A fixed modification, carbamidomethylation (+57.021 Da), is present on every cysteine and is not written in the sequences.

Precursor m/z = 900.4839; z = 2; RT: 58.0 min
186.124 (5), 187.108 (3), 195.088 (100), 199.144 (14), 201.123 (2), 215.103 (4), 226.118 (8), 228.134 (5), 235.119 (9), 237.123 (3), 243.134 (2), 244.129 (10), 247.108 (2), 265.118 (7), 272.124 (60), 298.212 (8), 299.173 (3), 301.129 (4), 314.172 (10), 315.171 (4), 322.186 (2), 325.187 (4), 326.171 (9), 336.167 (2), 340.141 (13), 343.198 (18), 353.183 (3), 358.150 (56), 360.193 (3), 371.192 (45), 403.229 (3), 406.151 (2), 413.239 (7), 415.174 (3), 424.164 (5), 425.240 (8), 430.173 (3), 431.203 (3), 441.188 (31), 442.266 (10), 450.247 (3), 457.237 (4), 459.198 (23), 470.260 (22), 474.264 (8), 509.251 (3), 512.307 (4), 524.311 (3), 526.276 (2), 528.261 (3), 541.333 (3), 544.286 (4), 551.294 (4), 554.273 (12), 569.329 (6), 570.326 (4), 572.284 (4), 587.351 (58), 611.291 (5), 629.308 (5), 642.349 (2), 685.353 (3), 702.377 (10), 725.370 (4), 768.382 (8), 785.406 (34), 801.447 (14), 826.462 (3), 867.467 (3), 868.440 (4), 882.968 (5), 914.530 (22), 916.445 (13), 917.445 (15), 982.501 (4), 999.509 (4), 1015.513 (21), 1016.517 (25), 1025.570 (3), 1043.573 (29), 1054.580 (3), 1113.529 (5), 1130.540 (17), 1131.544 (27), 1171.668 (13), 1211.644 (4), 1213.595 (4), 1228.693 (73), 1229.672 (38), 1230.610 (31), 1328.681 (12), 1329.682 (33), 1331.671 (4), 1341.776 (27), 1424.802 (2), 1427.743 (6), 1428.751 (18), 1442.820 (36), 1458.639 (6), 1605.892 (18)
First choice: GHYTIGKEIVDLALDR
Certainty: 0.99
Precursor error: -2.5 ppm; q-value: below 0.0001; Measured neutral mass: 1798.953 Da; Order not fixed by the main ion series: G1-H2, L14-R16
What each peak is:
mz,ion
186.124,internal-GK
187.108,internal-VD-CO
195.088,b2
215.103,internal-VD
237.123,internal-YT-CO
243.134,internal-EI
247.108,internal-YT-H2O
265.118,internal-YT
298.212,internal-LAL
301.129,internal-HY
340.141,b3-H2O
358.150,b3
403.229,y3
413.239,internal-DLAL
431.203,a4
441.188,b4-H2O
457.237,y4-NH3
459.198,b4
474.264,y4
544.286,a5
554.273,b5-H2O
570.326,y5-NH3
572.284,b5
587.351,y5
611.291,b6-H2O
629.308,b6
685.353,y6-NH3
702.377,y6
801.447,y7
868.440,b8-H2O
914.530,y8
982.501,b9-NH3
1025.570,y9-H2O
1043.573,y9
1171.668,y10
1228.693,y11
1341.776,y12
1424.802,y13-H2O
1442.820,y13
1605.892,y14

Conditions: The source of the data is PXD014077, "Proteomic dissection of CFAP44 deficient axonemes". Species sampled: Leishmania mexicana MHOM/GT/2001/U1103. Protein cleavage by trypsin. The instrument was Q Exactive, and the fragmentation method was HCD.